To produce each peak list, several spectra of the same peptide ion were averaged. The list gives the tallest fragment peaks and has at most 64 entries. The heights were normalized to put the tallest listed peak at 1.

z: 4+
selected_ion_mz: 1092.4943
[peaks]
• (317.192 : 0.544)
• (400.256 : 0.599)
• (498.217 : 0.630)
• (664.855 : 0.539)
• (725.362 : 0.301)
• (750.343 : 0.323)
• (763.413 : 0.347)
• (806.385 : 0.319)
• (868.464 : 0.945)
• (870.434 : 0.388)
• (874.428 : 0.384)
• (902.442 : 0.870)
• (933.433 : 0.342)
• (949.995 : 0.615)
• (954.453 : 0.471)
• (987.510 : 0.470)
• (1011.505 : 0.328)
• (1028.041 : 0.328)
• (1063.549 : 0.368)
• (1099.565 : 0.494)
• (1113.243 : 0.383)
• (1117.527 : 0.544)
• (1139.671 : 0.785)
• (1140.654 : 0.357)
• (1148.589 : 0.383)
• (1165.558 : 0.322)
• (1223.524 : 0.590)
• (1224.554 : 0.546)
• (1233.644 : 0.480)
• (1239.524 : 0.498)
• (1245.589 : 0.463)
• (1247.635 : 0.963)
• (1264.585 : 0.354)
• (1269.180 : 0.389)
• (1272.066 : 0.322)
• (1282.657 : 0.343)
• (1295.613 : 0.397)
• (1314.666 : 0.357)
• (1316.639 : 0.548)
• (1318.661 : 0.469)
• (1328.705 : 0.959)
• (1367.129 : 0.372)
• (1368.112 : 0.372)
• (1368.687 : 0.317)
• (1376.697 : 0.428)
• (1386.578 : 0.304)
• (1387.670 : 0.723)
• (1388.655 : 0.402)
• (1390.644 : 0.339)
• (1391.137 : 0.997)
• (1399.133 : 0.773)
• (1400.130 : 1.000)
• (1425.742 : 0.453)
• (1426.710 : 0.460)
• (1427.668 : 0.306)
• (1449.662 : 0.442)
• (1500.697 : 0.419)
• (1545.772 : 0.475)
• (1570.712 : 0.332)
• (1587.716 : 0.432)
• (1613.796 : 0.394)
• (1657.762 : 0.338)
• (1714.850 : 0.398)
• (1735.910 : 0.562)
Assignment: FFHMM(+15.99)LDEGVYLAPSAFEAGFM(+15.99)SVAHSMEDINNTIDAAR, probability 0.45 / FFHM(+15.99)MLDEGVYLAPSAFEAGFM(+15.99)SVAHSMEDINNTIDAAR, probability 0.40
Protein's organism: Escherichia coli
Assignments (top candidate): 317.192: y3, 874.428: y8, 987.510: y9, 1449.662: y13, 1657.762: y15, 1399.133: y26++, 1223.524: b10, 1386.578: b11, 750.343: b12++, 1570.712: b13, 1391.137: b25++, 1367.129: y26-CH4SO++, 1390.644: y26-NH3++, 1613.796: y30-NH3++

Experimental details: Source organism: Escherichia coli. The fragmentation method was HCD.